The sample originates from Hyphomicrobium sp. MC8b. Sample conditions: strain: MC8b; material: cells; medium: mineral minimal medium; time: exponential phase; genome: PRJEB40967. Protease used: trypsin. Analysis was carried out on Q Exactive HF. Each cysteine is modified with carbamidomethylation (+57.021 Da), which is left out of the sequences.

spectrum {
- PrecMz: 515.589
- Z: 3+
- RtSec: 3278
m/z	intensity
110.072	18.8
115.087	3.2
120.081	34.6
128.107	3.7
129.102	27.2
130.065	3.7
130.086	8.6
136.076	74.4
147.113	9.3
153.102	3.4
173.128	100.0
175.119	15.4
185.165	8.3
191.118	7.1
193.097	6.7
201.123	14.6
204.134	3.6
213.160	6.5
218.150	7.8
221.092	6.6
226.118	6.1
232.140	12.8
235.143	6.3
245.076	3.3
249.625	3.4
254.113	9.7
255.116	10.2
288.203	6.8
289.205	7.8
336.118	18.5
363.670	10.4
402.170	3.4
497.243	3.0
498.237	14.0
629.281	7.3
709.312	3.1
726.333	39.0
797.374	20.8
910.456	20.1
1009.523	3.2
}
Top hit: SLDGYVLAPMHEGR [99%]
Modifications: none
Chemical formula: C67H105N19O21S
Theoretical neutral mass: 1543.7453 Da
Cleavages seen: 9 of 13
Precursor neutral mass: 1543.745 Da
Ions assigned: {"175.119": "y1 +R", "232.140": "y2 +G", "498.237": "y4 +HE", "249.625": "y4 2+", "629.281": "y5 +M", "726.333": "y6 +P", "363.670": "y6 2+", "797.374": "y7 +A", "910.456": "y8 +L", "1009.523": "y9 +V", "201.123": "b2 +SL", "709.312": "y6-NH3", "173.128": "a2", "185.165": "internal-VL-CO", "193.097": "internal-GY-CO", "213.160": "internal-VL", "221.092": "internal-GY", "336.118": "internal-DGY", "110.072": "imm. H", "136.076": "imm. Y"}